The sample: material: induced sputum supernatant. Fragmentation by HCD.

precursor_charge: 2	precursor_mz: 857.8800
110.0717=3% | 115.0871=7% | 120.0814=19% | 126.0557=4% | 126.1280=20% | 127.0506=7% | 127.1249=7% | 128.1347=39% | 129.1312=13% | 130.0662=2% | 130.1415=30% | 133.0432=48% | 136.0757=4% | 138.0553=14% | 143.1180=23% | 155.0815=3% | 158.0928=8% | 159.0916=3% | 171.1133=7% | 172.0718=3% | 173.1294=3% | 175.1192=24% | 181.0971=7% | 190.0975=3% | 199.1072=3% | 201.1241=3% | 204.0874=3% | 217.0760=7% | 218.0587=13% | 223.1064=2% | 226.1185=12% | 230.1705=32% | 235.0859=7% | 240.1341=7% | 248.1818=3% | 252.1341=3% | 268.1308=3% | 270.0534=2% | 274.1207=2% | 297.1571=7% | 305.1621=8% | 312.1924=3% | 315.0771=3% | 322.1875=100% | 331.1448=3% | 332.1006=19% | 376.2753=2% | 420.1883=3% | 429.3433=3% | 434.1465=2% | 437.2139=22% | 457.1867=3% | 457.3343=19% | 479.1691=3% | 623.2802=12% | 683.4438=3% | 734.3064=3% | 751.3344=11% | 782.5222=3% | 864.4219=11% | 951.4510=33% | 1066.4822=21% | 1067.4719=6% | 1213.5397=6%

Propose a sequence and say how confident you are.
GLC(cam)GNFN(deam)SIQADDFR - 0.99

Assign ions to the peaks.
y1 = 175.1192, y2 = 322.1875, y3 = 437.2139, y5 = 623.2802, y6 = 751.3344, y7 = 864.4219, y8 = 951.4510, y9 = 1066.4822, y10 = 1213.5397, b2 = 171.1133, b3 = 331.1448, y1-NH3 = 158.0928, y2-NH3 = 305.1621, y3-NH3 = 420.1883, y6-NH3 = 734.3064, a2 = 143.1180, GN internal = 172.0718, SI-CO internal = 173.1294, SI internal = 201.1241, C(cam)G internal = 218.0587, LC(cam) internal = 274.1207, C(cam)GN internal = 332.1006, C(cam)GNF internal = 479.1691, Imm-F = 120.0814, Imm-C(cam) = 133.0432